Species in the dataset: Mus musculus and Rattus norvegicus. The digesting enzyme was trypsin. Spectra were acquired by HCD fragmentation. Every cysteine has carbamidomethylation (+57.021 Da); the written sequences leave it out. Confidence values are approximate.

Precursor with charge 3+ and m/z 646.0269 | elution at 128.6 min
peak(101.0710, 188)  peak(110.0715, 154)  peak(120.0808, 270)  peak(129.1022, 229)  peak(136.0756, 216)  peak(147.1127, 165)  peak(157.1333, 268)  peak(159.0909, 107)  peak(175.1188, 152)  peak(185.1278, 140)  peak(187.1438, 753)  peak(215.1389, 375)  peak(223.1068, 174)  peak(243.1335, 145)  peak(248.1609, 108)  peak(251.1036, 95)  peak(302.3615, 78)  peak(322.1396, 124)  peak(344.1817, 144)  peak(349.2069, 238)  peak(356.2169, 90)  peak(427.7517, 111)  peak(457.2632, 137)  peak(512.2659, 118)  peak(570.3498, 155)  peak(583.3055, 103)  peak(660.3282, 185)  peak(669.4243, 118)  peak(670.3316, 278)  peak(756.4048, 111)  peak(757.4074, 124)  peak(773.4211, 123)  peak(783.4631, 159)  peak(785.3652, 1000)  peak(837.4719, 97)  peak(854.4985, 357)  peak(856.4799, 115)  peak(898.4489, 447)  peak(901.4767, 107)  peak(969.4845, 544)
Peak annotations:
147.11  y1 +K
248.16  y2 +T
349.21  y3 +T
512.27  y4 +Y
583.31  y5 +A
670.33  y6 +S
785.37  y7 +N[+0.9840]
898.45  y8 +I
969.48  y9 +A
215.14  b2 +TL
344.18  b3 +E
457.26  b4 +L
570.35  b5 +L
669.42  b6 +V
783.46  b7 +N
854.50  b8 +A
129.10  y1-H2O
837.47  b8-NH3
187.14  a2
157.13  int(AI-CO)
185.13  int(AI)
243.13  int(LE)
322.14  int(SAY)
356.22  int(LEL)
136.08  immonium Y
Call: TLELLVNAIAIN[+0.9840]SAYTTK [0.99]
Chemical formula: C87H146N20O29; Error: +1.2 ppm; Backbone bonds with an ion: 16 of 17; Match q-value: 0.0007; Neutral mass: 1935.059 Da; Order not fixed by the main ion series: T1-L2